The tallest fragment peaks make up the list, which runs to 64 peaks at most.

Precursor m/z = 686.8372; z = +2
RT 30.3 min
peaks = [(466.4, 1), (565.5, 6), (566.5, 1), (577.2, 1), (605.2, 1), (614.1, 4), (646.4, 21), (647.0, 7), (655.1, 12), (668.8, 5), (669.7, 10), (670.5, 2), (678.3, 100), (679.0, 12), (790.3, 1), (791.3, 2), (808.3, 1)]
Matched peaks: 565.5 [y4] | 678.3 [p-H2O 2+] | 566.5 [y4 13C]
Assignment: QFNGM[Oxidation]VDVYRK
How sure: 90%
Modifications: oxidation on M5 | Molecular formula: C60H93N17O18S | Calculated mass: 1371.6605 Da | Error: -0.5 ppm | Intensity explained: 57% | Bond coverage: 1 of 10 | Precursor neutral mass: 1371.660 Da | Order taken from the database: Q1-D7, V8-K11

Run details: Sample from Magallana gigas. Experimental condition: material: gill mitochondria. The digestion used trypsin. Dissociation method: CID. Expect fragment mass errors of up to 0.5 m/z.